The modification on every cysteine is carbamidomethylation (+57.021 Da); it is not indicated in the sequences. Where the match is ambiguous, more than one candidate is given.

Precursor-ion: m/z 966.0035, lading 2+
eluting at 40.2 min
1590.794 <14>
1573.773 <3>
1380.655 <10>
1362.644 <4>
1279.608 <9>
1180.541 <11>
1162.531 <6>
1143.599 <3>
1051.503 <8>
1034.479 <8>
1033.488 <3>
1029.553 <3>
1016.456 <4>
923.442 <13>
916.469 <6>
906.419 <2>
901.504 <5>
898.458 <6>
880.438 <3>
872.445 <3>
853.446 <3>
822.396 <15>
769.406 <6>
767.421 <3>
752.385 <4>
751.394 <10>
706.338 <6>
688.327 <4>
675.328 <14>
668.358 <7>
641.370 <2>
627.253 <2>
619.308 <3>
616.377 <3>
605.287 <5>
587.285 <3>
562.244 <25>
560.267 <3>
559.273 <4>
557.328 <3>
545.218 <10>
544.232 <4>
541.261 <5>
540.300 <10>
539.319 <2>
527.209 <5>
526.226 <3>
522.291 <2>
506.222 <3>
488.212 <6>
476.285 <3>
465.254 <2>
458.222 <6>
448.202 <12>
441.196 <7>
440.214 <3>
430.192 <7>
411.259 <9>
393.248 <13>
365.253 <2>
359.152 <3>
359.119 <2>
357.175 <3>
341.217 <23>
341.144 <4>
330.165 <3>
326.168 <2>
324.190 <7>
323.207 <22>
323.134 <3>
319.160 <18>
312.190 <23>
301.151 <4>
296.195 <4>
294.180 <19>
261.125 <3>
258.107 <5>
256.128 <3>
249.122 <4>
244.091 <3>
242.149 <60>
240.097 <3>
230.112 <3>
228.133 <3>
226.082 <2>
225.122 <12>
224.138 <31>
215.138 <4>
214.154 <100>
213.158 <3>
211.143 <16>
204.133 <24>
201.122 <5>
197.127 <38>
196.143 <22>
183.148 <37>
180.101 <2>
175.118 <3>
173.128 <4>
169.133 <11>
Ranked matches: {"QIVPITVEQTFINEN(deam)GK": "almost certain"}
Mods: deamidation on N15
Molecular formula: C86H139N21O29
Calculated monoisotopic mass: 1930.0048 Da
Intensity explained: 79%
Bond coverage: 13 of 16
Peaks accounted for:
169.133	int VP-CO
173.128	int TV-CO
183.148	int PI-CO
197.127	int VP
201.122	int TV
204.133	y2
211.143	int PI
213.158	int IV
214.154	a2
215.138	int IT
224.138	b2-H2O
225.122	b2-NH3
226.082	int NE-H2O
228.133	int IN
230.112	int QT
240.097	int EQ-H2O
242.149	b2
244.091	int NE
249.122	int TF
258.107	int EQ
294.180	int PIT-H2O
301.151	y3-H2O
312.190	int PIT
319.160	y3
323.207	b3-H2O
324.190	b3-NH3
330.165	int TVE
341.144	int EQT-H2O
341.217	b3
357.175	int VEQ
359.119	int NEN(deam)
359.152	int EQT
411.259	int VPIT
430.192	y4-H2O
448.202	y4
458.222	int TVEQ
506.222	int EQTF
540.300	int PITVE
544.232	y5-H2O
545.218	y5-NH3
562.244	y5
668.358	int PITVEQ
675.328	y6
822.396	y7
906.419	y8-NH3
923.442	y8
1033.488	y9-H2O
1034.479	y9-NH3
1051.503	y9
1162.531	y10-H2O
1180.541	y10
1279.608	y11
1362.644	y12-H2O
1380.655	y12
1573.773	y14-NH3
1590.794	y14

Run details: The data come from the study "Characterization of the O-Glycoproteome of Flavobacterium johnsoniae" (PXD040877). Sample from Flavobacterium johnsoniae UW101. Sample conditions: strain: UW101; material: soluble fraction; extract: SDS-PAGE gel bands, trypsin digest. Peptides were produced with trypsin as the protease. Acquisition instrument: Orbitrap Fusion Lumos.